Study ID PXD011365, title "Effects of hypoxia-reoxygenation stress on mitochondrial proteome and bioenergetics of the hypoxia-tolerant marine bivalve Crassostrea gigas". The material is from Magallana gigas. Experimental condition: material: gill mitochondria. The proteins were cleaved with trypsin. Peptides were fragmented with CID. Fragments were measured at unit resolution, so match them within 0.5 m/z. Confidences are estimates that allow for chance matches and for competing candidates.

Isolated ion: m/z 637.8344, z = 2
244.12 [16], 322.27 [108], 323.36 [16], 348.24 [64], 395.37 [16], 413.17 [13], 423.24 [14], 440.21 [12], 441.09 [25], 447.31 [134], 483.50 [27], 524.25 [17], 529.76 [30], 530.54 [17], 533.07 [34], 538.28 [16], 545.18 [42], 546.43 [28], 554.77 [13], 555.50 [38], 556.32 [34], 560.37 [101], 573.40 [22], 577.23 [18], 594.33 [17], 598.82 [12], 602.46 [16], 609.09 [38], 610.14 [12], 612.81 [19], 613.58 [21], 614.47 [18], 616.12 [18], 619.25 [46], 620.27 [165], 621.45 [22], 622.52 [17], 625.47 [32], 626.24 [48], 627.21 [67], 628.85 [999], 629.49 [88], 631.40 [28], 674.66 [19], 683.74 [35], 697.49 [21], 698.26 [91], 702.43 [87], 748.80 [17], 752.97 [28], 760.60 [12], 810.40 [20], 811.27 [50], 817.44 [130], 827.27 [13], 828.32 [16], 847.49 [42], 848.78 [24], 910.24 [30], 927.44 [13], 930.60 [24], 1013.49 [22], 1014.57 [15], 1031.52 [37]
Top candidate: QDTIDGAILNSK [high, 95%]
Modified residues: none
Elemental formula: C53H91N15O21
Calculated monoisotopic mass: 1273.6514 Da
Mass error: +2.2 ppm
Matched intensity: 44%
Bonds covered: 5 of 11
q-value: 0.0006
Source protein: Dolichyl-diphosphooligosaccharide--protein glycosyltransferase subunit 1 (CGI_10023347, K1QWZ6)
Measured neutral mass: 1273.654 Da
Assigned peaks: 348.24 y3; 702.43 y7; 817.44 y8; 930.60 y9; 1031.52 y10; 573.40 b5; 441.09 b4-NH3; 545.18 a5; 628.85 precursor-H2O^2+